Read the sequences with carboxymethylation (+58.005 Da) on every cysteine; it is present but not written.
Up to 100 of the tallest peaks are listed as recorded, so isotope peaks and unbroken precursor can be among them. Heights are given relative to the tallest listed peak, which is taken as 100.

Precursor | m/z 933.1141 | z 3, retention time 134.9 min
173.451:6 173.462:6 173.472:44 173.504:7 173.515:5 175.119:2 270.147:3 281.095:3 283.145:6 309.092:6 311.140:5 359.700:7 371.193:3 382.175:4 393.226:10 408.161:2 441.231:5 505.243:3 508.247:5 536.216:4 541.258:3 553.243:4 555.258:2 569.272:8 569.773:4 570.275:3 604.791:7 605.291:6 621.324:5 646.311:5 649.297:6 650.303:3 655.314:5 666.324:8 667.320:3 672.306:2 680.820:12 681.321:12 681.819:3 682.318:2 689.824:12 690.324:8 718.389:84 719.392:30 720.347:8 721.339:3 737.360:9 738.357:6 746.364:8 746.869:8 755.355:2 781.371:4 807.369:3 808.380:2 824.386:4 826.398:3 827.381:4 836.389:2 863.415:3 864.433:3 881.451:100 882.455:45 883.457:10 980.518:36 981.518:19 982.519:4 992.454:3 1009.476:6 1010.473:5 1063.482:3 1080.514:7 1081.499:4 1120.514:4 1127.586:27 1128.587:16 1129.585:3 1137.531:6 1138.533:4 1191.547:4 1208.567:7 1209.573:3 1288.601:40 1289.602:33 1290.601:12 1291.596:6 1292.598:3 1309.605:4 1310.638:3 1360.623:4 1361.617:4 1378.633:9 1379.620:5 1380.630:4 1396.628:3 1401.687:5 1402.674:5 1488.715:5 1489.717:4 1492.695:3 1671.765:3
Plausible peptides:
  YFAGNLASGGAAGATSLCFVYPLDFAR [99%]
Molecular formula: C128H185N31O38S
Theoretical neutral mass: 2796.3218 Da
Error: -0.5 ppm
Intensity explained: 73%
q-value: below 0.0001
Peak identities: 175.119 is y1 +R, 393.226 is y3 +FA, 508.247 is y4 +D, 621.324 is y5 +L, 718.389 is y6 +P, 359.700 is y6^2, 881.451 is y7 +Y, 441.231 is y7^2, 980.518 is y8 +V, 1127.586 is y9 +F, 1288.601 is y10 +C, 1401.687 is y11 +L, 1488.715 is y12 +S, 311.140 is b2 +YF, 382.175 is b3 +A, 553.243 is b5 +GN, 666.324 is b6 +L, 737.360 is b7 +A, 824.386 is b8 +S, 1009.476 is b11 +GGA, 1080.514 is b12 +A, 1137.531 is b13 +G, 1208.567 is b14 +A, 1309.605 is b15 +T, 1396.628 is b16 +S, 864.433 is y7-NH3, 536.216 is b5-NH3, 649.297 is b6-NH3, 720.347 is b7-NH3, 807.369 is b8-NH3, 863.415 is b9-H2O, 992.454 is b11-NH3, 1063.482 is b12-NH3, 1120.514 is b13-NH3, 1191.547 is b14-NH3, 1378.633 is b16-H2O, 1492.695 is b17-NH3, 283.145 is a2, 281.095 is internal CF-CO, 309.092 is internal CF, 408.161 is internal CFV, 650.303 is b6-NH3 M+1, 719.392 is y6 M+1, 738.357 is b7 M+1, 882.455 is y7 M+1, 883.457 is y7 M+2, 981.518 is y8 M+1, 982.519 is y8 M+2, 1010.473 is b11 M+1, 1128.587 is y9 M+1, 1129.585 is y9 M+2, 1138.533 is b13 M+1, 1209.573 is b14 M+1, 1289.602 is y10 M+1, 1290.601 is y10 M+2, 1291.596 is y10 M+3, 1489.717 is y12 M+1

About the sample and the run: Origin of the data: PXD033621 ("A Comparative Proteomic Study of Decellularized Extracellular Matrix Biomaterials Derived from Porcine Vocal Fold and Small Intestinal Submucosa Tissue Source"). Sample species: Sus scrofa. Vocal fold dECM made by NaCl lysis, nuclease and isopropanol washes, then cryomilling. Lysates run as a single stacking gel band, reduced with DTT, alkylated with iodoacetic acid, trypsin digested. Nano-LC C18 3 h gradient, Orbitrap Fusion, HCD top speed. Proteolysis was carried out with trypsin. MS/MS acquired on Orbitrap Fusion.